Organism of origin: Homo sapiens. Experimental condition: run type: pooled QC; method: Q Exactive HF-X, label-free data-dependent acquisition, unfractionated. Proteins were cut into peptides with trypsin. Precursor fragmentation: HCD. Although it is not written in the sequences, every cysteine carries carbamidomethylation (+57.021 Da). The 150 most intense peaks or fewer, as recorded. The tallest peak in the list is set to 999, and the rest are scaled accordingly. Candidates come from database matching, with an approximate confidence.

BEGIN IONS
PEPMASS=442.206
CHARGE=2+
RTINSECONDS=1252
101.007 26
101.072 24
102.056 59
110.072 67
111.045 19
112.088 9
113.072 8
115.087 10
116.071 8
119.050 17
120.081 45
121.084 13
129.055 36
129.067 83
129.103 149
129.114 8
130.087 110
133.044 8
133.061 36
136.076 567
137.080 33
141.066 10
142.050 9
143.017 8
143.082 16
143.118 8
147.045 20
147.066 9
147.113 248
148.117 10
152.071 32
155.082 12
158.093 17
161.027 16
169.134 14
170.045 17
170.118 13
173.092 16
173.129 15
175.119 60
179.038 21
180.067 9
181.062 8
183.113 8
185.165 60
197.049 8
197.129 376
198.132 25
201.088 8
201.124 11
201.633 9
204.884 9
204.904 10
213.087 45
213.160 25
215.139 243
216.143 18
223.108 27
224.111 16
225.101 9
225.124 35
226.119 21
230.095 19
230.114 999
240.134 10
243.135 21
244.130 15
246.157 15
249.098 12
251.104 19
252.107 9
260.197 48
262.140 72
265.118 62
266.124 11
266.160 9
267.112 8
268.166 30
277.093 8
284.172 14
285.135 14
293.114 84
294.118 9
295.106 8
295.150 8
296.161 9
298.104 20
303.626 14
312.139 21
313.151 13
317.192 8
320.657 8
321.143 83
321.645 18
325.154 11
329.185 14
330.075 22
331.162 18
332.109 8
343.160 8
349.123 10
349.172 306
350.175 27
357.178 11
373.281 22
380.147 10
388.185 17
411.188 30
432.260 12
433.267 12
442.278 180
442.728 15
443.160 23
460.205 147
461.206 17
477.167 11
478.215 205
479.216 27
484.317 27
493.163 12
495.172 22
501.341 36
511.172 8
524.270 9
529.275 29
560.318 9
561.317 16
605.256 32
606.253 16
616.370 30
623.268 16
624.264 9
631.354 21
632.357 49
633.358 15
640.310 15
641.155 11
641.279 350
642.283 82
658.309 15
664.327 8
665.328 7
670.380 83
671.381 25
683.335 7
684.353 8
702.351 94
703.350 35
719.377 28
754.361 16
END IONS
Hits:
  EIYESDK 99%
Modified residues: none
Molecular formula: C38H58N8O16
Share of listed intensity explained: 46%
Cleavages seen: 6 of 6
From protein: Titin (TTN, Q8WZ42)
Measured neutral mass: 882.397 Da
Assigned peaks: [(147.113, "y1+"), (262.140, "y2+"), (349.172, "y3+"), (478.215, "y4+"), (641.279, "y5+"), (321.143, "y5++"), (754.361, "y6+"), (243.135, "b2+"), (129.103, "y1-H2O+"), (130.087, "y1-NH3+"), (244.130, "y2-H2O+"), (331.162, "y3-H2O+"), (460.205, "y4-H2O+"), (623.268, "y5-H2O+"), (312.139, "y5-H2O++"), (225.124, "b2-H2O+"), (388.185, "b3-H2O+"), (102.056, "a1+"), (215.139, "a2+"), (265.118, "int(YE-CO)"), (293.114, "int(YE)"), (332.109, "int(ESD)"), (380.147, "int(YES)"), (495.172, "int(YESD)"), (136.076, "imm(Y)"), (137.080, "imm(Y) isotope"), (148.117, "y1+ isotope"), (216.143, "a2+ isotope"), (266.124, "int(YE-CO) isotope"), (294.118, "int(YE) isotope"), (321.645, "y5++ isotope"), (350.175, "y3+ isotope"), (461.206, "y4-H2O+ isotope"), (479.216, "y4+ isotope"), (642.283, "y5+ isotope")]